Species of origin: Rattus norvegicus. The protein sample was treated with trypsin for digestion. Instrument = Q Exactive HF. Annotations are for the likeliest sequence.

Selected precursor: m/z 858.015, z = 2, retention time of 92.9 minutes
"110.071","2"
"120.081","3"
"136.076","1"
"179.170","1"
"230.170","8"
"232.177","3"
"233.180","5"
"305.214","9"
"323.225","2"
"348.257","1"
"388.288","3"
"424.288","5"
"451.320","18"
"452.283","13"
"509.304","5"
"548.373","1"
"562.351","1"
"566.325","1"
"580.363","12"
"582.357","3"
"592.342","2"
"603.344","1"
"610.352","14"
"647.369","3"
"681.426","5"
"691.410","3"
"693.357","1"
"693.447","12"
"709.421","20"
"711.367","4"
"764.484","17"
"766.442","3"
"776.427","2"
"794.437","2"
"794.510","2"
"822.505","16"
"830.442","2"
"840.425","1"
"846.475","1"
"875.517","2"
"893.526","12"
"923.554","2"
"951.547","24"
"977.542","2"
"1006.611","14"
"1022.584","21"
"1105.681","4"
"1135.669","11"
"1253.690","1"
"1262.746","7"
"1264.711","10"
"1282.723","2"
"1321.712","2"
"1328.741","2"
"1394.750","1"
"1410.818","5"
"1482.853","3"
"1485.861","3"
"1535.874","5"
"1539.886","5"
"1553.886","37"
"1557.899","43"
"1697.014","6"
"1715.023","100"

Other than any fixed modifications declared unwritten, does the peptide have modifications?
Yes, it carries a TMTpro tag on the N-terminus and a TMTpro tag on K10.

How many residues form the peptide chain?
Peptide length = 10 residues.

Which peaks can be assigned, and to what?
451.320: y_1, 580.363: y_2, 693.447: y_3, 764.484: y_4, 893.526: y_5, 1006.611: y_6, 1105.681: y_7, 452.283: b_1, 509.304: b_2, 610.352: b_3, 709.421: b_4, 822.505: b_5, 951.547: b_6, 1022.584: b_7, 1135.669: b_8, 1264.711: b_9, 562.351: y_2-H2O, 875.517: y_5-H2O, 592.342: b_3-H2O, 691.410: b_4-H2O, 424.288: a_1, 582.357: a_3, 681.426: a_4, 794.510: a_5, 923.554: a_6, 1715.023: parent, 120.081: Imm-F, 305.214: intact tag

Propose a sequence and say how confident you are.
[TMTpro]-FGTVLEALEK[TMTpro] - 0.99

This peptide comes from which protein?
Coiled-coil and C2 domain-containing protein 1B (Cc2d1b, Q5FVK6), residues 315 to 324.

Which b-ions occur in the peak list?
b1, b2, b3, b4, b5, b6, b7, b8 and b9.

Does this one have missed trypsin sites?
Count: 0.

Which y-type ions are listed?
y1, y2, y3, y4, y5, y6 and y7.